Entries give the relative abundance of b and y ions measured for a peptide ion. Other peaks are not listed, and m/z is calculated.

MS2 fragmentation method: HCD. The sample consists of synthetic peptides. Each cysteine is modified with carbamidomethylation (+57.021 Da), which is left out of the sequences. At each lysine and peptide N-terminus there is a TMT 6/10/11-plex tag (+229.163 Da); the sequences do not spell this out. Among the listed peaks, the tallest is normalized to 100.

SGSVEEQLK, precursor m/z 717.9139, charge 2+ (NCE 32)
<peaks>
	317.202 42 b1+
	374.224 19 b2+
	376.276 100 y1+
	461.256 41 b3+
	489.360 42 y2+
	560.324 43 b4+
	617.418 52 y3+
	689.367 67 b5+
	746.461 54 y4+
	818.409 66 b6+
	875.504 47 y5+
	946.468 74 b7+
	974.572 22 y6+
	1059.552 54 b8+
	1061.604 14 y7+
	1118.625 39 y8+
</peaks>

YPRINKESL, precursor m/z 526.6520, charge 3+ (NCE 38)
<peaks>
	132.102 17 y1+
	219.134 25 y2+
	323.697 42 b3++
	393.234 100 b1+
	593.361 67 y8++
	705.434 17 y4+
	819.477 17 y5+
	932.561 8 y6+
</peaks>

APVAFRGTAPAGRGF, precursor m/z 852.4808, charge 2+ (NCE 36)
<peaks>
	166.086 1 y1+
	223.108 3 y2+
	301.207 100 b1+
	379.209 5 y3+
	398.260 4 b2+
	436.230 6 y4+
	495.267 2 y10++
	497.328 12 b3+
	550.824 3 b9++
	568.366 15 b4+
	568.802 3 y11++
	599.351 1 b10++
	604.320 20 y6+
	634.869 4 b11++
	663.380 4 b12++
	675.357 10 y7+
	702.381 33 y14++
	715.434 6 b5+
	741.431 58 b13++
	769.941 24 b14++
	776.405 5 y8+
	833.426 27 y9+
	871.535 12 b6+
	989.528 3 y10+
	1100.641 6 b9+
	1136.596 4 y11+
	1207.633 2 y12+
	1325.753 3 b12+
	1403.754 12 y14+
</peaks>

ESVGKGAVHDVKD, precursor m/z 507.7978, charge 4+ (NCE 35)
<peaks>
	421.732 28 y5++
	441.931 17 b9+++
	446.245 5 b2+
	471.266 2 y6++
	480.273 62 b10+++
	491.303 38 y2+
	495.293 2 y10+++
	508.811 50 b6++
	513.296 27 b11+++
	544.329 85 b7++
	545.313 17 b3+
	557.326 2 y12+++
	590.371 30 y3+
	593.863 100 b8++
	705.398 42 y4+
	719.906 2 b10++
	842.457 7 y5+
</peaks>

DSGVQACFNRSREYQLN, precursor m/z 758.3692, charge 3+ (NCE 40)
<peaks>
	133.061 56 y1+
	246.145 11 y2+
	345.197 53 b1+
	374.203 1 y3+
	432.229 16 b2+
	489.251 100 b3+
	537.267 3 y4+
	588.319 85 b4+
	663.831 2 y10++
	666.309 1 y5+
	682.833 10 b10++
	716.378 40 b5+
	726.349 5 b11++
	779.365 4 y12++
	787.415 21 b6+
	822.410 2 y6+
	843.394 2 y13++
	868.920 1 b13++
	909.442 5 y7+
	921.439 3 y15++
	947.445 9 b7+
	950.452 7 b14++
	964.955 6 y16++
	1014.481 5 b15++
	1094.514 2 b8+
	1208.557 2 b9+
	1451.690 1 b11+
</peaks>

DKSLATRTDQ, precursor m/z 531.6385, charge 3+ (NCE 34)
<peaks>
	147.076 92 y1+
	262.103 17 y2+
	345.197 100 b1+
	351.731 33 b2++
	395.247 33 b3++
	451.789 50 b4++
	487.308 83 b5++
	537.832 58 b6++
	620.300 8 y5+
	624.859 75 y9++
	691.337 25 y6+
	804.421 8 y7+
	891.453 17 y8+
</peaks>

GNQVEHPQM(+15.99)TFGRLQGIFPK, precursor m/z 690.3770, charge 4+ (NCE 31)
<peaks>
	237.168 14 y2++
	310.702 9 y3++
	376.276 9 y1+
	447.735 50 b6++
	473.328 45 y2+
	496.262 5 b7++
	529.293 18 b3+
	560.291 14 b8++
	620.397 18 y3+
	622.348 91 y14+++
	622.887 5 y9++
	628.362 18 b4+
	668.035 14 y15+++
	696.422 23 y10++
	713.704 9 b17+++
	746.945 23 y11++
	757.404 86 b5+
	762.727 9 b18+++
	790.502 9 y5+
	820.463 27 y12++
	884.492 14 y13++
	894.463 100 b6+
	933.019 55 y14++
	1001.548 5 y15++
</peaks>

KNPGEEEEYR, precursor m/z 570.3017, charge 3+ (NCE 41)
<peaks>
	175.119 100 y1+
	294.218 16 b1++
	338.182 73 y2+
	351.239 42 b2++
	428.276 8 b4++
	467.225 18 y3+
	492.798 35 b5++
	557.319 45 b6++
	587.428 8 b1+
	596.267 16 y4+
	621.840 47 b7++
	686.361 35 b8++
	701.471 11 b2+
	725.310 17 y5+
	854.353 7 y6+
	911.374 18 y7+
	1008.427 36 y8+
	1122.470 14 y9+
</peaks>

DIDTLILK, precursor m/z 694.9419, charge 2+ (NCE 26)
<peaks>
	345.197 38 b1+
	376.276 69 y1+
	458.281 22 b2+
	489.360 51 y2+
	573.308 100 b3+
	602.444 34 y3+
	674.356 24 b4+
	715.528 17 y4+
	787.440 37 b5+
	816.576 85 y5+
	900.524 44 b6+
	931.603 33 y6+
	1013.608 33 b7+
	1044.687 20 y7+
</peaks>